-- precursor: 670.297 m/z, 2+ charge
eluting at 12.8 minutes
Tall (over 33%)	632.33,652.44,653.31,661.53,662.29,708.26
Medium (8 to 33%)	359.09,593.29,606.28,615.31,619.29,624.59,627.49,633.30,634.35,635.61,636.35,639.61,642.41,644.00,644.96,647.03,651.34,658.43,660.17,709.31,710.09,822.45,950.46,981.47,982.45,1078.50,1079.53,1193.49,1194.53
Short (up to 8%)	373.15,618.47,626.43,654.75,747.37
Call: RSDAYDNQQDK
Probability correct: 0.99
PTMs: none; Calculated monoisotopic mass: 1338.5800 Da; Cleavages seen: 7 of 10; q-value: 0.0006
Annotation: [(632.33, "y5"), (747.37, "y6"), (981.47, "y8"), (359.09, "b3"), (593.29, "b5"), (708.26, "b6"), (822.45, "b7"), (950.46, "b8"), (1078.50, "b9"), (1193.49, "b10"), (373.15, "y3-NH3"), (615.31, "y5-NH3"), (661.53, "prec-H2O++"), (633.30, "y5 isotope"), (709.31, "b6 isotope"), (982.45, "y8 isotope"), (1079.53, "b9 isotope"), (1194.53, "b10 isotope")]

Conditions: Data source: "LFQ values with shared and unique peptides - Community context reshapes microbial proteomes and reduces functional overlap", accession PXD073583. Proteins were proteolysed with trypsin. Note that fragmentation was by CID. The fragment scans are low resolution (about ±0.5 m/z).